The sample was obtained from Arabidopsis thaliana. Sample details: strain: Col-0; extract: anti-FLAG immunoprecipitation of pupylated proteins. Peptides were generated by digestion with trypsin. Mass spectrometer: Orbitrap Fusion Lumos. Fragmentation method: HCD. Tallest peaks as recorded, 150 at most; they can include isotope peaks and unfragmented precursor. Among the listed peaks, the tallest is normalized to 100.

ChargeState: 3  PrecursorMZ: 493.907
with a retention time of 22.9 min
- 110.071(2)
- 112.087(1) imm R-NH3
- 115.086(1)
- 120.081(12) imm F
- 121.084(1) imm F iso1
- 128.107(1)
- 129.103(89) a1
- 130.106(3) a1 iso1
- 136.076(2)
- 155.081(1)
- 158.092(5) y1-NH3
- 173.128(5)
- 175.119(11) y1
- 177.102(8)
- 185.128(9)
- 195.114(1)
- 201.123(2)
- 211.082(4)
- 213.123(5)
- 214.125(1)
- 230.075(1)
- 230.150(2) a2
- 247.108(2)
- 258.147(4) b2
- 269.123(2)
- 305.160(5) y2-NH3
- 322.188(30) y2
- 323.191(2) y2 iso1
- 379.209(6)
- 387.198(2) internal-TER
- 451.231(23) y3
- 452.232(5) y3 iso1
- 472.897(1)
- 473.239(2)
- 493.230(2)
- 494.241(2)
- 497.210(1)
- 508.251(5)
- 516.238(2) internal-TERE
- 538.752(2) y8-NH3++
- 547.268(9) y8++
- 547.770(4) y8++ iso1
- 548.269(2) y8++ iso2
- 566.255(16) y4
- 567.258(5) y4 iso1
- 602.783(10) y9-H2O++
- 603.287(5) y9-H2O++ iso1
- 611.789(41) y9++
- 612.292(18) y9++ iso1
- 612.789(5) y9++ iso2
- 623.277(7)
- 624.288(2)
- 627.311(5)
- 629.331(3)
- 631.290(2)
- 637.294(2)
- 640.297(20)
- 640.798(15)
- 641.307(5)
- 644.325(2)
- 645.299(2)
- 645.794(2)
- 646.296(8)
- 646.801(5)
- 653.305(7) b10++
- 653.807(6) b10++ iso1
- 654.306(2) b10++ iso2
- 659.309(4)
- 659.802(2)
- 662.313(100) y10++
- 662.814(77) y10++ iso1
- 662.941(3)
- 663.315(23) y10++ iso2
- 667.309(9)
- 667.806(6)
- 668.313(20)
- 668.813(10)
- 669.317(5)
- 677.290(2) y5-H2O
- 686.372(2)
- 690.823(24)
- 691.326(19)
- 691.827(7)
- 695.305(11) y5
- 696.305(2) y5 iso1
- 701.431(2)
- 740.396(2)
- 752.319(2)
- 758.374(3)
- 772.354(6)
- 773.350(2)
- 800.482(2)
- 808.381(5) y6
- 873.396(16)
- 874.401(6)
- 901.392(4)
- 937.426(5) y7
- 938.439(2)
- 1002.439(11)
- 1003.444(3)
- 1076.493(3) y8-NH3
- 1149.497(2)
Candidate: [+57.0215]-VTERELEDEFR, 55% / VTE[+57.0215]RELEDEFR, 20% / something else, 25%
Measured neutral mass: 1478.699 Da